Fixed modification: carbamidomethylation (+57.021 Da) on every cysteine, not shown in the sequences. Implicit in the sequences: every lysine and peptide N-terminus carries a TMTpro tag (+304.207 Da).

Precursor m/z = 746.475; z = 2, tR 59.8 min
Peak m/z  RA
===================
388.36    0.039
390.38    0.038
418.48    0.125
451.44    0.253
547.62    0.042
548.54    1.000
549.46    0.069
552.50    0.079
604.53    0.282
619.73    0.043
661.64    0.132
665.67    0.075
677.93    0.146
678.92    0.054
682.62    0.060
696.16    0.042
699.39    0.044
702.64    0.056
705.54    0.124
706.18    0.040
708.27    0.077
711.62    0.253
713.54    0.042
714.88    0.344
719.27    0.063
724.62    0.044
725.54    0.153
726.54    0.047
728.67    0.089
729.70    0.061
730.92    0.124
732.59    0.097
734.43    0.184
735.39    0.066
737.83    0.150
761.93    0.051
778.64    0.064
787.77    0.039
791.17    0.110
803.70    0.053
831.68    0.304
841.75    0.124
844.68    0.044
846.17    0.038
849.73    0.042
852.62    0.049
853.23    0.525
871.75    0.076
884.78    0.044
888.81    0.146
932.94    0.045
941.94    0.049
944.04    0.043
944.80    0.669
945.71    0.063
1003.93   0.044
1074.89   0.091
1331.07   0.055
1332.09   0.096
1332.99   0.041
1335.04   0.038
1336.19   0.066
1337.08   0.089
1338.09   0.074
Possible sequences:
#1 IADQVIPK, very strong
Elemental formula: C56[13C]14H120N12[15N]4O18
Intensity explained: 46%
Species: Homo sapiens
Measured neutral mass: 1490.935 Da
Annotation:
mz,ion
548.54,y2
944.80,b6
831.68,b5
604.53,b3
451.44,y1
737.83,p-H2O 2+
888.81,y5
661.64,y3
418.48,b1
732.59,b4
1074.89,y7
871.75,y5-NH3
549.46,y2 iso1
945.71,b6 iso1
803.70,a5
390.38,a1

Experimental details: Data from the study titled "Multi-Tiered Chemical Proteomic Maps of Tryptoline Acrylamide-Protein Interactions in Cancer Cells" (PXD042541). Organism: Homo sapiens. The sample: strain: Ramos; material: cells. Digestion enzyme: trypsin. The technique used to fragment the peptides was CID. Fragments were measured at unit resolution, so match them within 0.5 m/z.